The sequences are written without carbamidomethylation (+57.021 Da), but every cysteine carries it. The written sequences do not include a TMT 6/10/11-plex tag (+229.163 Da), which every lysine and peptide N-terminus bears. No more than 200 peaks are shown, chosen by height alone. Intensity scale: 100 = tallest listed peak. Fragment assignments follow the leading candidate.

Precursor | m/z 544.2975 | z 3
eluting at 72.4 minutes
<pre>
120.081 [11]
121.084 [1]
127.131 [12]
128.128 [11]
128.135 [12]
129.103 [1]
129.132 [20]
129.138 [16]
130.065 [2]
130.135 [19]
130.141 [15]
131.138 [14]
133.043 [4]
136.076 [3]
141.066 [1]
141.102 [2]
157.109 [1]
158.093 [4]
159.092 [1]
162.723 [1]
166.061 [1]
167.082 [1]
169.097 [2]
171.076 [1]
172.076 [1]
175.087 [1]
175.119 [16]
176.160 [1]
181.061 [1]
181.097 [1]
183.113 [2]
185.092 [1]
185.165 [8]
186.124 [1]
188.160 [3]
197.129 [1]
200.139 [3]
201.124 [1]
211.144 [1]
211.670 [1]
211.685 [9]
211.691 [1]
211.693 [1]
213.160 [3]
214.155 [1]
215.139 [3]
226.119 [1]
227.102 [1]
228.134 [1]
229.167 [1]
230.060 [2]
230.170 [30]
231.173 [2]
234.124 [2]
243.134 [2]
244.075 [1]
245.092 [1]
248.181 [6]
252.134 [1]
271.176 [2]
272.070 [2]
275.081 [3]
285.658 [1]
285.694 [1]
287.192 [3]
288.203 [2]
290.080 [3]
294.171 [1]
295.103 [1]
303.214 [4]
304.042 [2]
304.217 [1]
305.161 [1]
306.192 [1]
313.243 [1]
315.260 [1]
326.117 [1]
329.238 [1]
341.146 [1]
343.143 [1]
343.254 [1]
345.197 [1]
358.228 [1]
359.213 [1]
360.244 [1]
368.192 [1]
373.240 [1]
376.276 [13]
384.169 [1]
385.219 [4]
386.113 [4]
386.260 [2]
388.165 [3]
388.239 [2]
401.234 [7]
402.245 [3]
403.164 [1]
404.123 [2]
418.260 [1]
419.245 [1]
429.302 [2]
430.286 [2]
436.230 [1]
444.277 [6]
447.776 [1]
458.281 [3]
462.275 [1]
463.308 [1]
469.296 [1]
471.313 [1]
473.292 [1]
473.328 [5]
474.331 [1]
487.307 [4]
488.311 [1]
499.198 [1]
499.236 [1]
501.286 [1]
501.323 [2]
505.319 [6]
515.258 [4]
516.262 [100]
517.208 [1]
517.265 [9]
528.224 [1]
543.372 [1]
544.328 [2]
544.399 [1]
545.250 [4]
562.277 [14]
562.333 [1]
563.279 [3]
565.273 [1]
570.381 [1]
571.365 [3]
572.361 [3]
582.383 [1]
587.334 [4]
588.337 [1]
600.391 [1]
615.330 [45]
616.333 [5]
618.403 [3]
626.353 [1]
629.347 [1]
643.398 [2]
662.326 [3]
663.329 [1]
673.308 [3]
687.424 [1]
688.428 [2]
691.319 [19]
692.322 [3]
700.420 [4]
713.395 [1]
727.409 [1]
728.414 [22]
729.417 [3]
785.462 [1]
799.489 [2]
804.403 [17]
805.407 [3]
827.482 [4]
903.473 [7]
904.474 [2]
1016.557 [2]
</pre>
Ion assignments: y1 +R 175.119, y2 +L 288.203, y3 +N 402.245, y4 +C 562.277, y5 +E 691.319, y6 +I 804.403, y7 +V 903.473, y8 +L 1016.557, b1 +G 287.192, b2 +N 401.234, b3 +D 516.262, b4 +V 615.330, b5 +L 728.414, b6 +V 827.482, y1-18 157.109, y1-17 158.093, y2-17 271.176, y3-17 385.219, y5-18 673.308, b3-17 499.236, a2 373.240, a4 587.334, a5 700.420, a6 799.489, int. VL-28 185.165, int. NL-28 200.139, int. VL 213.160, int. IE-28 215.139, int. NL 228.134, int. IE 243.134, int. EC-18 272.070, int. CN 275.081, int. EC 290.080, int. ECN-18 386.113, int. CNL 388.165, int. IEC 403.164, int. ECN 404.123, int. IECN 517.208, imm. C(cam) 133.043, tag ion 230.170, tag reporter 127.131, tag reporter 128.128, tag reporter 128.135, tag reporter 129.132, tag reporter 129.138, tag reporter 130.135, tag reporter 130.141, tag reporter 131.138, tag ion iso1 231.173, b3 iso1 517.265, y4 iso1 563.279, a4 iso1 588.337, b4 iso1 616.333, y5 iso1 692.322, b5 iso1 729.417, y6 iso1 805.407, y7 iso1 904.474
Sequence: GNDVLVIECNLR
P(correct): 0.99
Monoisotopic mass: 1629.8711 Da; Share of listed intensity explained: 74%; Protein: Carbamoyl-phosphate synthase [ammonia], mitochondrial (Cps1, Q8C196); Species: Mus musculus; Observed mass: 1629.871 Da

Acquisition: In terms of species, the sample is from Mus musculus. Sample details: material: liver. Digestion protease: trypsin. Measured on Q Exactive HF.